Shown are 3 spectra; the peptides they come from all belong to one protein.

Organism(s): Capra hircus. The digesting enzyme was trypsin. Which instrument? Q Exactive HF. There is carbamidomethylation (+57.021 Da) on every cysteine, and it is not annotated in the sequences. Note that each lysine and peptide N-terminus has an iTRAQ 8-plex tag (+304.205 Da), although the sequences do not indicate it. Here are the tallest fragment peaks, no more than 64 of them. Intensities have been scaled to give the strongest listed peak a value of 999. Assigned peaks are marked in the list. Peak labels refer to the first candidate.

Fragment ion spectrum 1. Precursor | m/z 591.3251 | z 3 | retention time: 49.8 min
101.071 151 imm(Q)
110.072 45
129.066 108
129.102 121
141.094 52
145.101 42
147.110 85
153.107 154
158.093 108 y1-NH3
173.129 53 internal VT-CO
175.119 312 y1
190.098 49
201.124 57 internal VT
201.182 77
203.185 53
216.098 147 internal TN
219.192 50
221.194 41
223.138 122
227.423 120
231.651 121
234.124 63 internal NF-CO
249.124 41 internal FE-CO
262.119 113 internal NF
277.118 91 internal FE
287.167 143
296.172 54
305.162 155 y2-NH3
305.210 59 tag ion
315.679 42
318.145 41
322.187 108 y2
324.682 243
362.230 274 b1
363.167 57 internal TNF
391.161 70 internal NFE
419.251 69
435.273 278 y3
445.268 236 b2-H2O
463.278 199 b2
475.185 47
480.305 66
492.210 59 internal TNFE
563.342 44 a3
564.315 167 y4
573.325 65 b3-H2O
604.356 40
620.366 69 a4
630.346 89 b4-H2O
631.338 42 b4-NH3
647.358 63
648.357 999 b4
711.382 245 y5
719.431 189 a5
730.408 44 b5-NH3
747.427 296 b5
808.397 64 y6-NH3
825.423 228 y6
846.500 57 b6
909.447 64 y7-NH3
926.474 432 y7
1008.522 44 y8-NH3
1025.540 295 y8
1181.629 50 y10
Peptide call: GTQGVVTNFEIFR
Reliability: almost certain

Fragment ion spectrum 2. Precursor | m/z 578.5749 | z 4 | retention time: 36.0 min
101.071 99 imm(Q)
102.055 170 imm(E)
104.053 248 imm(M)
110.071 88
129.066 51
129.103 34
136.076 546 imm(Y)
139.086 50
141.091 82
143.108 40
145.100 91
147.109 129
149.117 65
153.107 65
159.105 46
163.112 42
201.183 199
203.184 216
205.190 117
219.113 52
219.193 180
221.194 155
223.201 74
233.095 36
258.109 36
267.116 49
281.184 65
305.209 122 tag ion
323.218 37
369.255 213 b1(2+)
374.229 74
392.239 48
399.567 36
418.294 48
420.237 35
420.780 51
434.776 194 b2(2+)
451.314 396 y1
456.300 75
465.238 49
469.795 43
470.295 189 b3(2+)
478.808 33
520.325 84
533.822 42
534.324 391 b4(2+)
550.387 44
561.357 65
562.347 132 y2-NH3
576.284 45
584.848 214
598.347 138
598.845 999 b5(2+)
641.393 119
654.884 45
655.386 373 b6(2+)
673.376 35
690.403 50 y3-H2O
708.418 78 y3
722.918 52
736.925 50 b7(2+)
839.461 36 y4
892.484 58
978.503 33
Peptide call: KMAQELYMEQK
Reliability: almost certain

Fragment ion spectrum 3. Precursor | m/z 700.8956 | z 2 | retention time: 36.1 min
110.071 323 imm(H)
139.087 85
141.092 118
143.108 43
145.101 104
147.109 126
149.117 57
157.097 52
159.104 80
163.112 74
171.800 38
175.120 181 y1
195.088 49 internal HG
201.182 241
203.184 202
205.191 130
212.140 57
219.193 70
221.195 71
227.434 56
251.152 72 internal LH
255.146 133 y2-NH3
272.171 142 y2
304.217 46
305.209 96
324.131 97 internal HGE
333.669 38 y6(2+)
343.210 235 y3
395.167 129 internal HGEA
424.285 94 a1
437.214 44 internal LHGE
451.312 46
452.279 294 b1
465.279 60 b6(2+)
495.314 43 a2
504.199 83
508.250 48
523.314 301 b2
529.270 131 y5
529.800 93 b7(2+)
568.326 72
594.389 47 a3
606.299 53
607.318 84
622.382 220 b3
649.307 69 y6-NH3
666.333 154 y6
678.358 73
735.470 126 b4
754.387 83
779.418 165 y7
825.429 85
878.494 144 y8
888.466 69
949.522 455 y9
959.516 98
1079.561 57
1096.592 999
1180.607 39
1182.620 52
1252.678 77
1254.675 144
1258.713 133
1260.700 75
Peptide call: FAVLHGEAPR
Reliability: almost certain

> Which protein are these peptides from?
Eukaryotic translation initiation factor 3 subunit B (EIF3B, A0A452E278).

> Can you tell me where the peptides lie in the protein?
GTQGVVTNFEIFR (510-522), FAVLHGEAPR (551-560), KMAQELYMEQK (736-746).

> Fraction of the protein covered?
4% coverage, from 34 of 788 residues.